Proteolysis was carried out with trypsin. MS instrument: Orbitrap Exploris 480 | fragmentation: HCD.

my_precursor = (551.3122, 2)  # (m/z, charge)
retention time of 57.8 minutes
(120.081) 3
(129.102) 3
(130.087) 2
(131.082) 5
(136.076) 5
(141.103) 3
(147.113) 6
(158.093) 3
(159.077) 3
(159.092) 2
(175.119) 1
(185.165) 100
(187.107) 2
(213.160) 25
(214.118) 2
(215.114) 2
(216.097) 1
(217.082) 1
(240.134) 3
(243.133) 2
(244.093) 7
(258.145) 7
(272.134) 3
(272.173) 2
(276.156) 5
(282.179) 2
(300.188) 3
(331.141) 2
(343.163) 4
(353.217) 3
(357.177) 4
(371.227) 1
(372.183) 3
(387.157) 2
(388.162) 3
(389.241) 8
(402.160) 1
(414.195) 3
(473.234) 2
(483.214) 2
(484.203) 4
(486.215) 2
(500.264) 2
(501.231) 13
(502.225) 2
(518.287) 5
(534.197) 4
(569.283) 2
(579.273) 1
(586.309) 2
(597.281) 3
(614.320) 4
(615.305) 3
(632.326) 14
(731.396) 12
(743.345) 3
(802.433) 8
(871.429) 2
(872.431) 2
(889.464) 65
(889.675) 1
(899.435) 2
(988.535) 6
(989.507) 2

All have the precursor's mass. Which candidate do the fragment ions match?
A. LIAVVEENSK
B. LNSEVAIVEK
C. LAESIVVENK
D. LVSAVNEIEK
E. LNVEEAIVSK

Option: D; peptide: LVSAVNEIEK.

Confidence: 99%
Matched peaks:
129.10 y1-H2O
130.09 y1-NH3
131.08 int SA-CO
147.11 y1
159.08 int SA
185.17 a2
187.11 int VS
213.16 b2
214.12 int VN
216.10 int NE-CO
243.13 int EI
244.09 int NE
258.15 y2-H2O
276.16 y2
282.18 b3-H2O
343.16 int VNE
353.22 b4-H2O
357.18 int NEI
371.23 b4
389.24 y3
518.29 y4
614.32 y5-H2O
615.31 y5-NH3
632.33 y5
731.40 y6
802.43 y7
872.43 y8-NH3
889.46 y8
988.54 y9